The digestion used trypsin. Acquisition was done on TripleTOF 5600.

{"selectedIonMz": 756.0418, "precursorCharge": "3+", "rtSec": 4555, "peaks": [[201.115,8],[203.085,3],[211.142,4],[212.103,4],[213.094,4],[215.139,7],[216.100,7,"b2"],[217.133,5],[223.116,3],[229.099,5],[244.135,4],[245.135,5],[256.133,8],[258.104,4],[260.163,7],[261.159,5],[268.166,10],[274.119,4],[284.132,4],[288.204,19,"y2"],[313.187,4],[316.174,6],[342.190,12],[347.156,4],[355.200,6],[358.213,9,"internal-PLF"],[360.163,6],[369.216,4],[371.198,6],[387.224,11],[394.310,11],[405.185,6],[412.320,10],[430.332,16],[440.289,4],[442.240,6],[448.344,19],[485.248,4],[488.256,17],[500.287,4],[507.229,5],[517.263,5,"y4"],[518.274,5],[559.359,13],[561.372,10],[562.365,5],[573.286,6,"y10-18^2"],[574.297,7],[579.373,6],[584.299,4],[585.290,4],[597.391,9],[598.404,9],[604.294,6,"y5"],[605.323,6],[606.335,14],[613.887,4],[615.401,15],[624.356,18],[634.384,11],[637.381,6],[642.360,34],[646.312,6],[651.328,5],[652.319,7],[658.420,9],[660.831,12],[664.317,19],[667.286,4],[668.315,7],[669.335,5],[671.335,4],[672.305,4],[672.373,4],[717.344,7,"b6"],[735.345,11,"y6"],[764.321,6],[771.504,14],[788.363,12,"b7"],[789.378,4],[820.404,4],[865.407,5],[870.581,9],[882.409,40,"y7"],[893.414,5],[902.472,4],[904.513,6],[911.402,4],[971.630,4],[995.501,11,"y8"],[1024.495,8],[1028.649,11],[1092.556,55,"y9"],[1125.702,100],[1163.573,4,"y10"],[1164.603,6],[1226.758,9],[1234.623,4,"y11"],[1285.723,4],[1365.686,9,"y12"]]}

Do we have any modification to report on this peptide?
No, there is none to report.

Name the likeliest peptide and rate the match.
SQMALWAIMAAPLFMSNDLR
Confidence: 99%
Also possible: none
Likely co-fragmented peptide: ATITPGTVLVLLTGR [z=2] - 387.224: b4; 559.359: y5; 658.420: y6; 771.504: y7; 870.581: y8; 971.630: y9; 1028.649: y10; 1125.702: y11